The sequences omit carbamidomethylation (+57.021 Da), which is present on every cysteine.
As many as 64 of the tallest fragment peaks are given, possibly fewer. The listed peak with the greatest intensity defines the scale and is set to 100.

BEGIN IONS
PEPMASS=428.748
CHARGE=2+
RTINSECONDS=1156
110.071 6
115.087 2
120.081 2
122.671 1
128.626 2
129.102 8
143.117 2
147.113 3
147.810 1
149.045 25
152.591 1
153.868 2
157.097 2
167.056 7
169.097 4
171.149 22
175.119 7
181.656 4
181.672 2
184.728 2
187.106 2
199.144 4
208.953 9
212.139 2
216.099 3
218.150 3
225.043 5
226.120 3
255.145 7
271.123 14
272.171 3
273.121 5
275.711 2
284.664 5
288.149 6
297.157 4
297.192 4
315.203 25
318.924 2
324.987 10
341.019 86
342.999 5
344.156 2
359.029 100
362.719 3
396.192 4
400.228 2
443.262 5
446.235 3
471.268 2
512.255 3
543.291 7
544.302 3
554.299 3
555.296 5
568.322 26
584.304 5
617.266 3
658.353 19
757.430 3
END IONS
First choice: VVSQGAPAK [firm, 99%]
Chemical formula: C37H65N11O12
Cleavages seen: 5 of 8
From protein: NADH dehydrogenase-like protein Rv1812c (Rv1812c, P9WJJ1)
Residues: 358-366
Protein's organism: Mycobacterium tuberculosis
Order not shown by the fragments: S3-Q4, G5-A6
Matched peaks: y3 at 315.20, a2 at 171.15, y7 at 658.35, y1-H2O at 129.10, y5 at 443.26, b2 at 199.14, y3-H2O at 297.19, y2 at 218.15, y1 at 147.11, y6-NH3 at 554.30

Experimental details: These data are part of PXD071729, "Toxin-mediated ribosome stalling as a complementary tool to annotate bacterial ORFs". Source organism: Mycobacterium tuberculosis H37Rv. The digest was prepared with trypsin. Analysis was carried out on Orbitrap Eclipse.